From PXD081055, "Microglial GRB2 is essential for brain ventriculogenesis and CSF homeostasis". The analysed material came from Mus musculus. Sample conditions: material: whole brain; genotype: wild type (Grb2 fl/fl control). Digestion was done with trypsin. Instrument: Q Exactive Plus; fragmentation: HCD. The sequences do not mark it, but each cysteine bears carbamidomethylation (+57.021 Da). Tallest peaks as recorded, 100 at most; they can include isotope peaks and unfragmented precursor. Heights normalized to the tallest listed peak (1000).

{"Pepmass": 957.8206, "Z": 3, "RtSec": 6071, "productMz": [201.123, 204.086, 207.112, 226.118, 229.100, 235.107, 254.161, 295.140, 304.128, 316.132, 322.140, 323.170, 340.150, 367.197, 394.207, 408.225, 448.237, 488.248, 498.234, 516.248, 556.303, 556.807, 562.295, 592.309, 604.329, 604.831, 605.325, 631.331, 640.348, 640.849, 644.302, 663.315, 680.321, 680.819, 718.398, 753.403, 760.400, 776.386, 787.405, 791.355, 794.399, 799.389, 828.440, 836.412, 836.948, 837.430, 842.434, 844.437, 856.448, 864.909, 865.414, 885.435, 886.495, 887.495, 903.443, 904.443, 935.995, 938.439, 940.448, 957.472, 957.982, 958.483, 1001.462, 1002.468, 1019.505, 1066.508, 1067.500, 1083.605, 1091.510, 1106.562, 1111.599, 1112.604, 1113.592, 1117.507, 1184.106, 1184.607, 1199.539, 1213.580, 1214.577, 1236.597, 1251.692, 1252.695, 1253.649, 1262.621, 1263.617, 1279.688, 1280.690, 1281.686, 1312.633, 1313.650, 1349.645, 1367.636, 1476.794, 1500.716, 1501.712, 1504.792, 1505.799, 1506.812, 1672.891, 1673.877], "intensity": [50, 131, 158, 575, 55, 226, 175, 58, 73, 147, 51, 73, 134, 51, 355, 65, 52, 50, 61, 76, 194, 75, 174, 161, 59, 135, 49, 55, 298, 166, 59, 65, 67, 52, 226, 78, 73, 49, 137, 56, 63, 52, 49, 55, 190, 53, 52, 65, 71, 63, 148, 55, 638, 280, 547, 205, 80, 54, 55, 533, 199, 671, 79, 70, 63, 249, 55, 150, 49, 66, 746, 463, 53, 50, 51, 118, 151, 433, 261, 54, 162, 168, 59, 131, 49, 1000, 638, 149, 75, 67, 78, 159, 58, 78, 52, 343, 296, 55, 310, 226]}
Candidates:
- RPPPAQAPAPQPAPQPAPTPSVGSSFFSS - probable, 90%
Molecular formula: C130H195N35O39 | Theoretical neutral mass: 2870.4351 Da | Precursor error: +1.7 ppm | Matched intensity: 59% | Backbone bonds with an ion: 11 of 28 | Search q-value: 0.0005 | Protein match: Synapsin-2 (Syn2, Q64332) | Residues: 59-87 | Protein's organism: Mus musculus | Specificity: one end was not made by the enzyme | Order not fixed by the main ion series: R1-P2, P3-A7, P10-Q11, P14-Q15, P16-A17, P18-T19, P20-F26, F27-S29
Assigned peaks: 340.150 is y3+ | 1001.462 is y10+ | 1367.636 is y14+ | 254.161 is b2+ | 718.398 is b7+ | 408.225 is b8++ | 886.495 is b9+ | 1111.599 is b11+ | 556.303 is b11++ | 604.831 is b12++ | 1279.688 is b13+ | 640.348 is b13++ | 1504.792 is b15+ | 1672.891 is b17+ | 836.948 is b17++ | 935.995 is b19++ | 322.140 is y3-H2O+ | 1349.645 is y14-H2O+ | 828.440 is b17-NH3++ | 1184.106 is b25-H2O++ | 1184.607 is b25-NH3++ | 1083.605 is a11+ | 1251.692 is a13+ | 207.112 is int(SF-CO) | 226.118 is int(PQ) | 235.107 is int(SF) | 323.170 is int(PQP) | 367.197 is int(PAPT) | 394.207 is int(PPAQ) | 562.295 is int(PPPAQA) | 592.309 is int(PQPAPT) | 556.807 is b11++ iso1 | 640.849 is b13++ iso1 | 887.495 is b9+ iso1 | 1002.468 is y10+ iso1 | 1112.604 is b11+ iso1 | 1252.695 is a13+ iso1 | 1280.690 is b13+ iso1 | 1281.686 is b13+ iso2 | 1505.799 is b15+ iso1 | 1506.812 is b15+ iso2